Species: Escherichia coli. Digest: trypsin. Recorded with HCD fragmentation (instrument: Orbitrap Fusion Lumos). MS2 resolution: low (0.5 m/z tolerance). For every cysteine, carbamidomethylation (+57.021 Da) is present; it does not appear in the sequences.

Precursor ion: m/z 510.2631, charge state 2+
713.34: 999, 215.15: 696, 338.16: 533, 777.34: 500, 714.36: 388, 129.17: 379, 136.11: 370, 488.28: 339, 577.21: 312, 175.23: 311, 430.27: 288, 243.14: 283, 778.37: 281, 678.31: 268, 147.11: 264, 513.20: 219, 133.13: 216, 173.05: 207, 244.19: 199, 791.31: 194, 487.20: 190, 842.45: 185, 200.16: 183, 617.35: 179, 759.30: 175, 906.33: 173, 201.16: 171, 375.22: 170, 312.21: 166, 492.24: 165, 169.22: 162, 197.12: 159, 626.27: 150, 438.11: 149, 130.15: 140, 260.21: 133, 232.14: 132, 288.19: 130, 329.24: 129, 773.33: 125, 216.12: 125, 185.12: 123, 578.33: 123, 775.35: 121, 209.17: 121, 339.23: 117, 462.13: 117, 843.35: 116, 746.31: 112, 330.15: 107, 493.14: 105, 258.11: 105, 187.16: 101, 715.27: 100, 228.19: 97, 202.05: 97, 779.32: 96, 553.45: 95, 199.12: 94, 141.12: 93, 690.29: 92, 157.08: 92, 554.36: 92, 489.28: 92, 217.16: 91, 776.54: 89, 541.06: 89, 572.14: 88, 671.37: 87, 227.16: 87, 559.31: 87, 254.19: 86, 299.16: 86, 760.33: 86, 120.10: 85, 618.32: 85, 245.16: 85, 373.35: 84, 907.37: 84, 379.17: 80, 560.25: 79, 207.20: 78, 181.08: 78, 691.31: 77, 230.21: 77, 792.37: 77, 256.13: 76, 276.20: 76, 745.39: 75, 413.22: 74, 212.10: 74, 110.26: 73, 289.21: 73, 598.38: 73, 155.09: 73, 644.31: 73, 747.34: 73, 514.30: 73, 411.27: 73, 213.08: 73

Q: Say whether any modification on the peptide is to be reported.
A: Affirmative: oxidation on M5.

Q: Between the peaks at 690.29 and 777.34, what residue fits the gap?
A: Measured gap 87.05 versus residue mass 87.03: a match to serine (S).

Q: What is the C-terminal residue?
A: Arginine, R.

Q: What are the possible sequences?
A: LESLM[+15.9949]TGPR
Confidence in the match: 99%

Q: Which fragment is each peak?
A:
m/z 175.23: y1
m/z 329.24: y3
m/z 430.27: y4
m/z 577.21: y5
m/z 690.29: y6
m/z 777.34: y7
m/z 906.33: y8
m/z 243.14: b2
m/z 157.08: y1-H2O
m/z 254.19: y2-H2O
m/z 413.22: y4-NH3
m/z 215.15: a2
m/z 312.21: b3-H2O or y3-NH3
m/z 578.33: y5 13C
m/z 778.37: y7 13C
m/z 907.37: y8 13C

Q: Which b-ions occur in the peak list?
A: b2.

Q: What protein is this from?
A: (4S)-4-hydroxy-5-phosphonooxypentane-2,3-dione isomerase (lsrG, P64462), residues 78 to 86.

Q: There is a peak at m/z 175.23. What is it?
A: m/z 175.23: y1, the last residue (R), charge 1+.

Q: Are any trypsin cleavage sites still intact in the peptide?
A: Missed cleavages: none.